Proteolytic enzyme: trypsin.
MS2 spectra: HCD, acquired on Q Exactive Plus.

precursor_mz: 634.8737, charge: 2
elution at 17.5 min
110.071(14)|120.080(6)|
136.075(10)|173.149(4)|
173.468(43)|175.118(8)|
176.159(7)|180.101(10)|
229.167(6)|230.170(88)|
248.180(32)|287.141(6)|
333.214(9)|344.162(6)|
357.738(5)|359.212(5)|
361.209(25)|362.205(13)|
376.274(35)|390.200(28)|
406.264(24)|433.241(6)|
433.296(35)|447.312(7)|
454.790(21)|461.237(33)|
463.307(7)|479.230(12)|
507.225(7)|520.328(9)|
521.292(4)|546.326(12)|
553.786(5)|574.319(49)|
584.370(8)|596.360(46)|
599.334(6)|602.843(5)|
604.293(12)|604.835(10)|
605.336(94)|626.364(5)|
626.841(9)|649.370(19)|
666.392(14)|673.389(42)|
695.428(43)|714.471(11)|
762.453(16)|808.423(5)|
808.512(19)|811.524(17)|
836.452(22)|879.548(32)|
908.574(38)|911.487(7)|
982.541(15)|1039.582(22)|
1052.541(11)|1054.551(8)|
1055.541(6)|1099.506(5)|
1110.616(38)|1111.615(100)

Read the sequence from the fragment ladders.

Precursor neutral mass is 1267.733 Da (m/z 634.8737, charge state 2+).

y series from the C-terminal end, starting value H2O + H+ (19.018):
y1 376.274: +357.256 = K(+229.16)
y2 433.296: +57.022 = G
y3 596.360: +163.064 = Y
y4 695.428: +99.068 = V
y5 808.512: +113.084 = L/I
y6 879.548: +71.036 = A
End of the y ladder to MH+: 389.19 = C(+57.02) with the terminal +229.16

b series from the N-terminal end, starting value H+ (1.007):
b1 390.200: +389.193 = C(+57.02) with the terminal +229.16
b2 461.237: +71.037 = A
b3 574.319: +113.082 = L/I
b4 673.389: +99.070 = V
b5 836.452: +163.063 = Y
Subtracting water and the last b ion from MH+: 414.28 = tentatively G + K(+229.16), order unknown

Calculated mass 1267.736 Da; matched peptide [+229.1629]-C[+57.0215]AIVYGK[+229.1629]. The ladders do not distinguish L from I.

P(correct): 99%
Assigned peaks: 136.08: imm. Y | 230.17: intact tag | 362.21: a1 | 376.27: y1 | 390.20: b1 | 433.24: a2 | 433.30: y2 | 461.24: b2 | 546.33: a3 | 574.32: b3 | 596.36: y3 | 626.36: parent-NH3 2+ | 673.39: b4 | 695.43: y4 | 808.51: y5 | 836.45: b5 | 879.55: y6